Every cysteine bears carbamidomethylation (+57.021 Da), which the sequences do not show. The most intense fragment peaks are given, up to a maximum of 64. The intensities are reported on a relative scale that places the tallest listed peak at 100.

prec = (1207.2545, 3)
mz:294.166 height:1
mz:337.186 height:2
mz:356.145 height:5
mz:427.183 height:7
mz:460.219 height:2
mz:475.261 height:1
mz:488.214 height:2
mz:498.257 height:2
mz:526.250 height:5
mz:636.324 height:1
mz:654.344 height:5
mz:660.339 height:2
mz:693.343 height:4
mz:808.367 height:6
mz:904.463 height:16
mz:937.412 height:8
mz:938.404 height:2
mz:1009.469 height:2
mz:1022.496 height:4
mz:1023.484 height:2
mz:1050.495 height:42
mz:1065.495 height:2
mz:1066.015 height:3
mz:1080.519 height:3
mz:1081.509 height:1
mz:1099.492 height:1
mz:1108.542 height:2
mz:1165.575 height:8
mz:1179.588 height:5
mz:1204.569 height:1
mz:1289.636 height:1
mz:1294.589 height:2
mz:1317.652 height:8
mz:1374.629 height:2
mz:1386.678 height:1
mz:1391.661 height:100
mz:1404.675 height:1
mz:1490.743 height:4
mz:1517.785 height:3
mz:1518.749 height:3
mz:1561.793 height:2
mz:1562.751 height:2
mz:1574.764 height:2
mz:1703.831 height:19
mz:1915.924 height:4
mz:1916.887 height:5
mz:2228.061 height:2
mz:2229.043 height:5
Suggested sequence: RHGNIDDEIPGLSLGEPEEAVPEGGFPFGQGATAR
Reliability: 99%
PTMs: none; Elemental formula: C157H239N45O54; Calculated monoisotopic mass: 3618.7339 Da; Matched intensity: 86%; Bonds covered: 19 of 34; Protein: Glc8 protein (SMACR_07952, A0A8S8ZSQ0); Location: 187-221
What each peak is: 475.261 [y5], 660.339 [y7 +GQ], 904.463 [y9 +PF], 1108.542 [y11 +GF], 1165.575 [y12 +G], 1391.661 [y14 +PE], 1490.743 [y15 +V], 1561.793 [y16 +A], 1916.887 [y19 +PEE], 1023.484 [y20++ +E], 294.166 [b2 +RH], 693.343 [b6], 808.367 [b7 +D], 937.412 [b8 +E], 1050.495 [b9 +I], 1204.569 [b11 +PG], 1317.652 [b12 +L], 1404.675 [b13 +S], 1517.785 [b14 +L], 1574.764 [b15 +G], 1703.831 [b16 +E], 1065.495 [b20++], 2229.043 [b21 +V], 1374.629 [y14-NH3], 1386.678 [b13-H2O], 1022.496 [a9], 356.145 [internal EPE], 427.183 [internal PEEA], 488.214 [internal PEGGF], 526.250 [internal PEEAV]

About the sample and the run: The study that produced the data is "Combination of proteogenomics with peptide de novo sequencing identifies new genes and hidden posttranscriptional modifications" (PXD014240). The sample comes from Sordaria macrospora. The peptides come from proteins digested with trypsin.